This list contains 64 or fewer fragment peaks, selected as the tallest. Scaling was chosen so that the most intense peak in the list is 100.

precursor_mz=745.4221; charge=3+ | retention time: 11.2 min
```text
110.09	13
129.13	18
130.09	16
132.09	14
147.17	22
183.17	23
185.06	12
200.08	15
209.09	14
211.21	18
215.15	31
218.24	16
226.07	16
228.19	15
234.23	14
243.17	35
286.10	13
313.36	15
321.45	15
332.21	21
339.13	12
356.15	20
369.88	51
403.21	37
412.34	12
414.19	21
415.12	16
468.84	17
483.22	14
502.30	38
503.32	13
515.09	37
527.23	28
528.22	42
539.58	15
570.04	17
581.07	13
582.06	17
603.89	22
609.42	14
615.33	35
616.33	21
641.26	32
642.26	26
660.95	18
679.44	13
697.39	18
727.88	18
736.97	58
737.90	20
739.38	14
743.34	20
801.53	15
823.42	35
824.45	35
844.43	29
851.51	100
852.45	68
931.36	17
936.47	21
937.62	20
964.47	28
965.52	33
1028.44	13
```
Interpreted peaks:
m/z 851.51: b7
m/z 852.45: b7 iso1
m/z 369.88: b6^2
m/z 528.22: b4
m/z 502.30: y5
m/z 403.21: y4
m/z 515.09: y10^2
m/z 615.33: y6
m/z 243.17: b2
m/z 641.26: b5
m/z 215.15: a2
m/z 844.43: y8
m/z 964.47: b8
m/z 603.89: b10^2
m/z 147.17: y1
m/z 332.21: y3
m/z 743.34: y7
m/z 931.36: y9
m/z 218.24: y2
m/z 200.08: y2-H2O
m/z 801.53: b14-H2O^2
m/z 321.45: b5^2
m/z 503.32: y5 iso1
m/z 1028.44: y10
Possible sequences:
- IEERLPILNQPSTQIVANAK | 0.99
Modifications: none
Molecular formula: C98H168N28O31
Error: +0.6 ppm
Explained intensity: 50%
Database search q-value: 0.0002
Order not fixed by the main ion series: I1-E2, E3-R4, N9-Q10

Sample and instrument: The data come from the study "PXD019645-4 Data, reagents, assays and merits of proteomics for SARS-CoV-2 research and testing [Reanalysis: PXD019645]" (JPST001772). enzyme=trypsin. These spectra were measured on Orbitrap Fusion Lumos. Fragment m/z values are accurate only to about 0.5.